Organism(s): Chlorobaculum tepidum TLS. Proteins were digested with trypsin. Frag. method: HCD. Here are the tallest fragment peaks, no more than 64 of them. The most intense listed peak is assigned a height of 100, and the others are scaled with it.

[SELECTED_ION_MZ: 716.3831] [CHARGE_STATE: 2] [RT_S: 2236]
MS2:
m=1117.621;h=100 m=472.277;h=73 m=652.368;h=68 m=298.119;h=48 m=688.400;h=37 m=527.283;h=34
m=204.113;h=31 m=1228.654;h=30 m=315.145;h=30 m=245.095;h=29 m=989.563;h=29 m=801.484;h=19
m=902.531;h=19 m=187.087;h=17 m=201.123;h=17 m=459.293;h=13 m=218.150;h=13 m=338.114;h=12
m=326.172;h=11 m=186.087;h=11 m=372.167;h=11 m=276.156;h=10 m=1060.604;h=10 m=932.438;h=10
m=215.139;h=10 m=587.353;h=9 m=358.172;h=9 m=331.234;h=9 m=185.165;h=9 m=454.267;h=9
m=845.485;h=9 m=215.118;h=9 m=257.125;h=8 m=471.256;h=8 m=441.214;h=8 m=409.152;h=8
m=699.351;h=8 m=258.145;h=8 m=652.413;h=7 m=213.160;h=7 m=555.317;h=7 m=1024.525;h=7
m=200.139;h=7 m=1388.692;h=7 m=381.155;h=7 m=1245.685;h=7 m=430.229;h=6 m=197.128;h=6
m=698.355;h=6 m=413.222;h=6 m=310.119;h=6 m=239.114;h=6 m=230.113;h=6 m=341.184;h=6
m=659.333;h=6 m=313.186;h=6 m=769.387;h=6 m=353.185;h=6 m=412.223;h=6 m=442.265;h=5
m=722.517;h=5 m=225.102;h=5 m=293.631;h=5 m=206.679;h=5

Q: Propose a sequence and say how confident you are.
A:
  WQGASTITQQLAK 99%

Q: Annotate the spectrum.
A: 186.09 is internal QG | 197.13 is internal TI-H2O | 200.14 is y2-H2O | 201.12 is y2-NH3 | 215.14 is internal TI | 218.15 is y2 | 230.11 is internal TQ | 257.13 is internal QQ | 298.12 is b2-NH3 | 313.19 is internal QLA | 315.15 is b2 | 331.23 is y3 | 358.17 is internal TQQ | 372.17 is b3 | 442.27 is y4-NH3 | 459.29 is y4 | 471.26 is internal ITQQ | 587.35 is y5 | 688.40 is y6 | 801.48 is y7 | 902.53 is y8 | 989.56 is y9 | 1060.60 is y10 | 1117.62 is y11 | 1228.65 is y12-NH3 | 1245.69 is y12

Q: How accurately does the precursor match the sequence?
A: The computed m/z is 716.3832; the error is therefore -0.1 ppm.